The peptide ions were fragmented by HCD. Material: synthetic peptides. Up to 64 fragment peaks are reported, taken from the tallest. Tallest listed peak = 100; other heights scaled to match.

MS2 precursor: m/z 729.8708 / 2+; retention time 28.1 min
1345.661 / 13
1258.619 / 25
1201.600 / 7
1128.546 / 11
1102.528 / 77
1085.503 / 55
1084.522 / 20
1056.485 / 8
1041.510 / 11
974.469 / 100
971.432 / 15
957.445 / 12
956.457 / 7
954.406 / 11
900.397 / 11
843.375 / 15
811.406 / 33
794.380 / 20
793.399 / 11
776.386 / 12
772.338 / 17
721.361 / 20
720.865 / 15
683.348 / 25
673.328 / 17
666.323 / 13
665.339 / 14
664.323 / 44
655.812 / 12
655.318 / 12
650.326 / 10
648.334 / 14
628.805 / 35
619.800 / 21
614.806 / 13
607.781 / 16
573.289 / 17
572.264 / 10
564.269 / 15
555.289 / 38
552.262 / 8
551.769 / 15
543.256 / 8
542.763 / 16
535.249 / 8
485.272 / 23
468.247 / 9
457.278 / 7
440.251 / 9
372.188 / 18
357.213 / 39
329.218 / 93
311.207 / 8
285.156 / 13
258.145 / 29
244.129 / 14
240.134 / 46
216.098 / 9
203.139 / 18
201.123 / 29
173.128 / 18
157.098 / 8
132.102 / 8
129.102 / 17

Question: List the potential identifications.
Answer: LSGVQYQQHSQAL - high, 99%

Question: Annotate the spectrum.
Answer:
974.469,y8
329.218,a4
1102.528,y9
1085.503,y9-NH3
240.134,b3-H2O
664.323,b12²⁺
357.213,b4
555.289,y5
628.805,b11²⁺
811.406,y7
201.123,b2
258.145,b3
1258.619,y11
683.348,y6
485.272,b5
619.800,b11-H2O²⁺
1084.522,y9-H2O
721.361,parent-NH3²⁺
794.380,y7-NH3
203.139,y2
173.128,a2
372.188,int(SGVQ)
129.102,int(GV-CO)
673.328,y12²⁺
542.763,y9-H2O²⁺
720.865,parent-H2O²⁺
551.769,y9²⁺
648.334,b6
665.339,y6-H2O
244.129,int(SGV)
285.156,int(GVQ)
1345.661,y12
666.323,y6-NH3
957.445,y8-NH3
655.812,b12-NH3²⁺
655.318,b12-H2O²⁺
1128.546,b10
793.399,y7-H2O
1041.510,b9
468.247,b5-NH3
216.098,int(SQ)
157.098,int(GV)
132.102,y1
543.256,y9-NH3²⁺
1201.600,y10
956.457,y8-H2O
457.278,a5

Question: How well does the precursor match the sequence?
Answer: Computed m/z 729.8704, giving +0.5 ppm error.

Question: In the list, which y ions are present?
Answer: y1, y2, y5, y6, y7, y8, y9, y10, y11 and y12.

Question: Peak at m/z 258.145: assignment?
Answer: At m/z 258.145 the ion is b3, which denotes the first 3 residues (LSG), charge 1+.